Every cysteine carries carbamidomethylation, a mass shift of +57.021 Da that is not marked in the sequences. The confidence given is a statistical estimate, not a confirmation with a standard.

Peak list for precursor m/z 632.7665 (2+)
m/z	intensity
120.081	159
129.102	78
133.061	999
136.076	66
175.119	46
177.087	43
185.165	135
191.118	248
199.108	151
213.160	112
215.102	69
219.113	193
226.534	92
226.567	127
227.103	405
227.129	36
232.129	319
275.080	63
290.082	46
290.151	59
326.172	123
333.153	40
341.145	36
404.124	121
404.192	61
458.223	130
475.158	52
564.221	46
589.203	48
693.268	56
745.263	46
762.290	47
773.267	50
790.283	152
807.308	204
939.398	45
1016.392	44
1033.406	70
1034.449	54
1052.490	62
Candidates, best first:
- AFANCENPEVN | 0.99
Mods: only the fixed ones; Elemental formula: C52H77N15O20S; Monoisotopic mass: 1263.5190 Da; Precursor error: -0.4 ppm; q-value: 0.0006; Protein's organism: Fervidobacterium pennivorans; Observed mass: 1263.518 Da; Peptide ends: one end was not made by the enzyme
Annotation: 133.06 y1, 227.10 internal PE, 232.13 y2, 191.12 a2, 807.31 b7, 219.11 b2, 120.08 immonium F, 790.28 b7-NH3, 199.11 internal PE-CO, 458.22 y4, 326.17 internal PEV, 404.12 internal NCE, 1033.41 b9, 215.10 y2-NH3, 275.08 internal NC, 404.19 b4, 290.15 b3, 693.27 b6, 475.16 internal ANCE, 564.22 b5, 290.08 internal CE, 333.15 internal FAN, 341.15 internal ENP

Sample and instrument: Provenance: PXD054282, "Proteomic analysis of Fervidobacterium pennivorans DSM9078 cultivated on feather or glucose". The sample derives from Fervidobacterium pennivorans DSM 9078. Sample details: strain: DSM 9078; genome: CP003260. Proteins were proteolysed with trypsin. Acquisition was done on Orbitrap Exploris 480.